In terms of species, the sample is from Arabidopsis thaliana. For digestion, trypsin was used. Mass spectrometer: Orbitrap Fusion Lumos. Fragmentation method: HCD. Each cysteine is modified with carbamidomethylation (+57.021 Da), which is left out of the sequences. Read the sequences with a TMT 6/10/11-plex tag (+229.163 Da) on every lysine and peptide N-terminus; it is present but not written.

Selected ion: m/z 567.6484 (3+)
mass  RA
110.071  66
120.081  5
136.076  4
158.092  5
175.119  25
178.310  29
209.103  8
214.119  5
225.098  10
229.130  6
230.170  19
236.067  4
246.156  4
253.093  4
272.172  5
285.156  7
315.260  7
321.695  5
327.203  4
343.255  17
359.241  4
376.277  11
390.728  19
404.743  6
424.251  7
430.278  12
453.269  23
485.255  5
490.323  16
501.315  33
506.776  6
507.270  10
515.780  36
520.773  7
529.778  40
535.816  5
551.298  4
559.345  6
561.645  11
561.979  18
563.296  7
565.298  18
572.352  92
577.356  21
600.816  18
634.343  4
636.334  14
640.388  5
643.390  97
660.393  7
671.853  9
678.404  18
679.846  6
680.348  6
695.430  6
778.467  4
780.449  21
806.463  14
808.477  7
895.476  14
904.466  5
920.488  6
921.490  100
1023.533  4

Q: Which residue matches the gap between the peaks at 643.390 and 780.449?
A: For a gap of 137.059, the match is histidine (H), with residue mass 137.059.

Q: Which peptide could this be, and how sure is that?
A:
* IFSTQDHAAAAIAR [very high, 99%]

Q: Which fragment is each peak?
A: 175.119 [y1]; 246.156 [y2]; 359.241 [y3]; 430.278 [y4]; 501.315 [y5]; 572.352 [y6]; 643.390 [y7]; 780.449 [y8]; 390.728 [y8(2+)]; 895.476 [y9]; 1023.533 [y10]; 679.846 [y13(2+)]; 343.255 [b1]; 490.323 [b2]; 577.356 [b3]; 678.404 [b4]; 806.463 [b5]; 921.490 [b6]; 529.778 [b7(2+)]; 565.298 [b8(2+)]; 600.816 [b9(2+)]; 636.334 [b10(2+)]; 671.853 [b11(2+)]; 158.092 [y1-NH3]; 229.130 [y2-NH3]; 559.345 [b3-H2O]; 660.393 [b4-H2O]; 904.466 [b6-NH3]; 520.773 [b7-H2O(2+)]; 315.260 [a1]; 778.467 [a5]; 561.645 [p-H2O(3+)]; 209.103 [internal HA]; 214.119 [internal AAA]; 225.098 [internal DH-CO]; 253.093 [internal DH]; 285.156 [internal AAAA]; 327.203 [internal AAAI]; 110.071 [imm(H)]; 120.081 [imm(F)]; 230.170 [intact tag]; 561.979 [p-H2O(3+)+i]; 680.348 [y13(2+)+i]

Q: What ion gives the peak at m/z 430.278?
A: Ion: y4. m/z: 430.278. Corresponds to the last 4 residues (AIAR), charge 1+.

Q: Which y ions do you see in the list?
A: y1, y2, y3, y4, y5, y6, y7, y8, y9, y10 and y13.

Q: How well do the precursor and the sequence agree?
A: A theoretical m/z of 567.6476 puts the error at +1.5 ppm.

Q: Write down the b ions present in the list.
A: b1, b2, b3, b4, b5, b6, b7, b8, b9, b10 and b11.